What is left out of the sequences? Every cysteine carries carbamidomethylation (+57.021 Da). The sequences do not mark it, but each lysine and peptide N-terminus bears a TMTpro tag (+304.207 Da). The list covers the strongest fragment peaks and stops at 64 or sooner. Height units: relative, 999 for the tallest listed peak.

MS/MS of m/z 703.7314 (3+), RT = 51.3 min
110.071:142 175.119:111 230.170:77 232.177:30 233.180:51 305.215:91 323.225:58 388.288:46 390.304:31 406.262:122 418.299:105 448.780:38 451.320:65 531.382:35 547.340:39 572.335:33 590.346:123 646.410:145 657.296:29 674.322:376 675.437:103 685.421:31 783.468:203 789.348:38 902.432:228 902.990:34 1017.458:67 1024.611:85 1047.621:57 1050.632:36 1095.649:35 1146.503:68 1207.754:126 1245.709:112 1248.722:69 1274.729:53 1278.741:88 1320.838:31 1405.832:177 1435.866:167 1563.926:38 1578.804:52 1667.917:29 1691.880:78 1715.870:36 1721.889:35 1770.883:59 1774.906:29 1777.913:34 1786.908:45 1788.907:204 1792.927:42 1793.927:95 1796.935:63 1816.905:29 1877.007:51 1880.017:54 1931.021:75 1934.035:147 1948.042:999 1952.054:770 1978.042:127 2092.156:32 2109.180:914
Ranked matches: {"LLKEDLDQQNER": "99%"}
Chemical formula: C78[13C]14H155N21[15N]4O30
Calculated mass: 2108.1723 Da
Cleavages seen: 9 of 11
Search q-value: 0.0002
Protein: Golgin subfamily A member 4 (Golga4, Q5U4E6)
Protein positions: 1524-1535
Taxon: Rattus norvegicus
Order not fixed by the main ion series: Q9-E11
Interpreted peaks: 175.119 [y(1)]; 305.215 [whole tag]; 390.304 [a(1)]; 418.299 [b(1)]; 531.382 [b(2)]; 657.296 [y(5)-NH3]; 674.322 [y(5)]; 675.437 [int(LKE)]; 789.348 [y(6)]; 902.432 [y(7)]; 1017.458 [y(8)]; 1146.503 [y(9)]; 1207.754 [b(5)]; 1320.838 [b(6)]; 1435.866 [b(7)]; 1563.926 [b(8)]; 1578.804 [y(10)]; 1691.880 [y(11)]; 2109.180 [precursor]

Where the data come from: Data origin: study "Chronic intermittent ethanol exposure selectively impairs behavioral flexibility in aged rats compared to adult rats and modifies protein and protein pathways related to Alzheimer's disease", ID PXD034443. organism=Rattus norvegicus. The sample: material: hippocampus; time: aged (70 weeks old at start); tmt mix: ethanol gavage and water gavage rats; fraction: 4. Digestion enzyme: trypsin. Mass spectrometer: Q Exactive HF.